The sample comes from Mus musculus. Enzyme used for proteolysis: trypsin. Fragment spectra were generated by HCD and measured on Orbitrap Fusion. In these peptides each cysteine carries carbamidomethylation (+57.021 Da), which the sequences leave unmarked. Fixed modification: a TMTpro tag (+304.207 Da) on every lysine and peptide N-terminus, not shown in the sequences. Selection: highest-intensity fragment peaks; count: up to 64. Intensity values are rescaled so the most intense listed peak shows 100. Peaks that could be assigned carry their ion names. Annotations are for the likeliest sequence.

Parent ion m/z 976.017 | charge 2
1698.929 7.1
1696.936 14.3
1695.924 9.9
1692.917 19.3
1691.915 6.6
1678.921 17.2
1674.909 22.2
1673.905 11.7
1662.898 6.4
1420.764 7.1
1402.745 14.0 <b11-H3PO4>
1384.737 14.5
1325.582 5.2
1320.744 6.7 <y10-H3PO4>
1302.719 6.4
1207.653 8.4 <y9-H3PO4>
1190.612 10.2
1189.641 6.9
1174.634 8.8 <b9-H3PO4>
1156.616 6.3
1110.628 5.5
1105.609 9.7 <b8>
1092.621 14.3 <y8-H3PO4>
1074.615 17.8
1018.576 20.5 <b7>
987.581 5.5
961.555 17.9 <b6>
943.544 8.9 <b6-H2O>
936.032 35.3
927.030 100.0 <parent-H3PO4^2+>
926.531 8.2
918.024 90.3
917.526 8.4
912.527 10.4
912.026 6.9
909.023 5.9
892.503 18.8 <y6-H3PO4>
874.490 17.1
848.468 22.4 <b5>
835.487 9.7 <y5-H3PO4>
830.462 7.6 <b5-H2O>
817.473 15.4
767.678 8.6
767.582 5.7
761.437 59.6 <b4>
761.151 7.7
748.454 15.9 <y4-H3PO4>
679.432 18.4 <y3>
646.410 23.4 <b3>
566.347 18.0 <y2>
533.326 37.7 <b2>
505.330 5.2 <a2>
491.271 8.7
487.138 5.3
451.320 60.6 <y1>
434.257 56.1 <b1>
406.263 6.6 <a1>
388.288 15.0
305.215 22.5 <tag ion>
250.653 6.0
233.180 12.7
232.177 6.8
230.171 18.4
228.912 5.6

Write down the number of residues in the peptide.
Length: 12 residues.

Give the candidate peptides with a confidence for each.
EVLDSLGSS[+79.9663]LDK (0.98)

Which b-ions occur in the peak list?
b1, b2, b3, b4, b5, b6, b7 and b8.

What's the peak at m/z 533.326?
m/z 533.326 is b2: the first 2 residues (EV), charge 1+.